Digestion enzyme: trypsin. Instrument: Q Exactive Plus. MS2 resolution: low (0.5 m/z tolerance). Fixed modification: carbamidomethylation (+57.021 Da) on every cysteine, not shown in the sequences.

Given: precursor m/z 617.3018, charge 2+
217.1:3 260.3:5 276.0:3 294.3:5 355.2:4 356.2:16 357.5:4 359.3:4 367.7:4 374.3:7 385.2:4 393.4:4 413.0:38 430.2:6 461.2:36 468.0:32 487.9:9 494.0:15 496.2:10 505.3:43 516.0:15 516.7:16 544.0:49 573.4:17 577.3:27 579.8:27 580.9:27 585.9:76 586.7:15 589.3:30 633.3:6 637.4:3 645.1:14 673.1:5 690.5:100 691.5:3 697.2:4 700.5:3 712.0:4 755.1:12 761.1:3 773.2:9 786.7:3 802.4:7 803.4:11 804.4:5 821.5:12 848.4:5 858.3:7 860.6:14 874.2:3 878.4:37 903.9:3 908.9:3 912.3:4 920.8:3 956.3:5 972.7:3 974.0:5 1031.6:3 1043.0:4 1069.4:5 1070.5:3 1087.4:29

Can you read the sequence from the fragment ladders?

Precursor m/z 617.3018 at 2+ works out to 1232.589 Da neutral mass.

The y ladder begins at 19.018 (water plus a proton) and is read from the C-terminus:
y2 260.3: +241.3 = a gap, perhaps K/Q + L/I
y3 374.3: +114.0 = N
y4 461.2: +86.9 = S
y5 589.3: +128.1 = K/Q
y6 690.5: +101.2 = T
y7 821.5: +131.0 = M
y8 878.4: +56.9 = G
Last y -> MH+ (whole peptide): 355.2 = an open gap

b ions, from the N-terminus, starting at a proton (1.007):
b ion 356.2: +355.2 = an open gap
b ion 413.0: +56.8 = G
b ion 544.0: +131.0 = M
b ion 645.1: +101.1 = T
b ion 773.2: +128.1 = K/Q
b ion 1087.4: +314.2 = a gap, perhaps K/Q + W
What remains between the final b ion and the whole peptide (MH+, less water)? 128.2 = K/Q

Between the cleavages of b 1087.4 and y 260.3, by the precursor mass: 113.1 = L/I

These singly charged ions give only part of the sequence: [gap 355.2]GMT(K/Q)SNL(K/Q). L is written for L/I.

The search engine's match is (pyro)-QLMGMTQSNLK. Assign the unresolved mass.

(pyro)-QLM accounts for the 355.2 gap (calc. 355.157).
Its calculated mass is 1232.589 Da, and the precursor gives 1232.589.

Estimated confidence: near certain
Assignments: y_2 260.3 | b_3 356.2 | y_3 374.3 | a_4 385.2 | b_4 413.0 | y_4 461.2 | y_9-H2O++ 496.2 | y_9++ 505.3 | b_5 544.0 | y_5 589.3 | b_6 645.1 | y_6 690.5 | y_6 iso1 691.5 | b_7-H2O 755.1 | b_7 773.2 | y_7-H2O 803.4 | y_7 821.5 | y_8 878.4 | b_9-H2O 956.3 | b_10-H2O 1069.4 | b_10 1087.4